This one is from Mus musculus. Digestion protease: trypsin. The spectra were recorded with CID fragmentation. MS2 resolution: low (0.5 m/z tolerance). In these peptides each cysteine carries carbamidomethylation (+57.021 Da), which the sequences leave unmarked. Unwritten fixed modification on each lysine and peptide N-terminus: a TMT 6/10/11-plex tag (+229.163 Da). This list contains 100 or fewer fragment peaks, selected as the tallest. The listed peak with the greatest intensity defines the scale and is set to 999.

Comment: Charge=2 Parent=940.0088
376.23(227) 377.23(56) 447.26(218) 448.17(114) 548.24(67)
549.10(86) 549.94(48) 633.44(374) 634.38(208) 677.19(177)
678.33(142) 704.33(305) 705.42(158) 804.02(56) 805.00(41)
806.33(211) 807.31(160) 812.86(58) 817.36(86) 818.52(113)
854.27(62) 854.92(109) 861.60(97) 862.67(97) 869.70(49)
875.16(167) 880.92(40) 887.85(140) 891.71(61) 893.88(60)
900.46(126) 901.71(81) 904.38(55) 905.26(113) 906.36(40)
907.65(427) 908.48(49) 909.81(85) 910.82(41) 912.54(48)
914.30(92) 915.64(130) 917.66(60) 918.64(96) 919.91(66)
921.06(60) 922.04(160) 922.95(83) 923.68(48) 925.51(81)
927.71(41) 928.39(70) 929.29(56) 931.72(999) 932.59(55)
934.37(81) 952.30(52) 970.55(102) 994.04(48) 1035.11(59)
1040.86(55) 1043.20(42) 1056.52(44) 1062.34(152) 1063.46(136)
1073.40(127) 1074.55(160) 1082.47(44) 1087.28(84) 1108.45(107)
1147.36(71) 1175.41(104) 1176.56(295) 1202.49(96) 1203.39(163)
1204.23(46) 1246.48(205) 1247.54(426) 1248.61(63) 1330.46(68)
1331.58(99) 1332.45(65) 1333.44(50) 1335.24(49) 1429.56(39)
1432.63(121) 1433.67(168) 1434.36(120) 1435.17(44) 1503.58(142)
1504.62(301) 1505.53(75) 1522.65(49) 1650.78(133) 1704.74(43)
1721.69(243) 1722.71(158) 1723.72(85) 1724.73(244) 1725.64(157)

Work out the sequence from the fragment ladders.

The precursor at m/z 940.0088, charge 2+, has a neutral mass of 1878.003 Da.

With water plus a proton (19.018) as the starting point, the y ladder from the C-terminus reads:
y1 376.23: +357.21 = K(+229.16)
y2 447.26: +71.03 = A
y3 633.44: +186.18 = W
y4 704.33: +70.89 = A
y5 817.36: +113.03 = L/I
y ion 1202.49: +385.13 = a stretch of undetermined residues
y ion 1331.58: +129.09 = E
MH+ exceeds the last y ion by 547.43, corresponding to a stretch of undetermined residues

b ions read from the N-terminal end; the starting point is a proton (1.007):
b ion 548.24: +547.23 = a stretch of undetermined residues
b ion 677.19: +128.95 = E
b ion 806.33: +129.14 = E
b ion 934.37: +128.04 = Q
b ion 1062.34: +127.97 = Q
b ion 1175.41: +113.07 = L/I
b ion 1246.48: +71.07 = A
b ion 1432.63: +186.15 = W
b ion 1503.58: +70.95 = A
From the last b ion up to MH+ less water: 357.42 = K(+229.16)

Sequence with mass gaps: [gap 547.23]EEQQLAWAK. Leu and Ile weigh the same, so both are written L.

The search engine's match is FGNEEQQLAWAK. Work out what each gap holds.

- (+229.16)-FGN: calculated 547.296, observed 547.23
The peptide's calculated mass is 1878.004 Da.

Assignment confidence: secure
Explained peaks:
376.23,y1
447.26,y2
548.24,b3
633.44,y3
677.19,b4
704.33,y4
705.42,y4 M+1
806.33,b5
817.36,y5
928.39,y6-17
934.37,b6
1056.52,y7-17
1062.34,b7
1175.41,b8
1202.49,y8
1246.48,b9
1331.58,y9
1332.45,y9 M+1
1432.63,b10
1503.58,b11